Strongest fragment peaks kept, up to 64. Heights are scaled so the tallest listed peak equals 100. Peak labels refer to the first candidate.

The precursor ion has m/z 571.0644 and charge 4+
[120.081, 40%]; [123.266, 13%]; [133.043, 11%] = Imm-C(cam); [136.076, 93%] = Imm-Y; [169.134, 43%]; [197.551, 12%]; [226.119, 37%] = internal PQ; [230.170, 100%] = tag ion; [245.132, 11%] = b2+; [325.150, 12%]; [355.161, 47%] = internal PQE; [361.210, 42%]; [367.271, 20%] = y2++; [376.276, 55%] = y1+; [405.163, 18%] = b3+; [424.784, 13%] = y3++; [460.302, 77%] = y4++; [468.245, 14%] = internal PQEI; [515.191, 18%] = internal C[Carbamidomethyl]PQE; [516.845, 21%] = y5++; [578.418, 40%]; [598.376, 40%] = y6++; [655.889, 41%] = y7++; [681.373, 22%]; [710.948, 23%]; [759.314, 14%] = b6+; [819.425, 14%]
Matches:
1. LMC[Carbamidomethyl]PQEIVDYIADK[TMT6plex]K[TMT6plex] 99%
Mods: carbamidomethylation on C3, a TMT 6/10/11-plex tag on K14 and a TMT 6/10/11-plex tag on K15 | Molecular formula: C96[13C]8H171N21[15N]2O29S2 | Share of listed intensity explained: 71% | Neutral mass: 2280.228 Da | Order not shown by the fragments: L1-M2, P4-E6, I7-V8

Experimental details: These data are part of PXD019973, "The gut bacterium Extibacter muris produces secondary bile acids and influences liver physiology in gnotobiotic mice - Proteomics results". Origin (species): Mus musculus. Sample conditions: material: liver. Proteins were cut into peptides with trypsin. Data were collected on Q Exactive HF.